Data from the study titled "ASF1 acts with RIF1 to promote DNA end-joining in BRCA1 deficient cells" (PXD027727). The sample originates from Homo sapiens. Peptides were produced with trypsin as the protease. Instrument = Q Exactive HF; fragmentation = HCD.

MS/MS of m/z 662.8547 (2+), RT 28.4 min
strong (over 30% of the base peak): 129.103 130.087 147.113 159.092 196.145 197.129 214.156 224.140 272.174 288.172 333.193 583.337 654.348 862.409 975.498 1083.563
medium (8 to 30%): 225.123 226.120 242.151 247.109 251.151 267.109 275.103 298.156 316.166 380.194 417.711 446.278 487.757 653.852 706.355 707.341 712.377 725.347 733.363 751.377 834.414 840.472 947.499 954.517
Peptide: QLENKEHLWK
How sure: 99%
PTMs: none; Observed mass: 1323.695 Da
Peak labels: 333.19: y(2), 159.09: immonium W, 214.16: a(2), 129.10: y(1)-18, 147.11: y(1), 130.09: y(1)-17, 654.35: parent-17^2, 975.50: b(8)-17, 1083.56: y(8), 224.14: b(2)-18, 862.41: b(7)-17, 583.34: y(4), 380.19: int EHL, 316.17: y(2)-17, 251.15: int HL, 446.28: y(3), 225.12: b(2)-17, 725.35: b(6)-17, 712.38: y(5), 653.85: parent-18^2, 487.76: b(8)-18^2, 267.11: int EH, 954.52: y(7), 242.15: b(2), 840.47: y(6)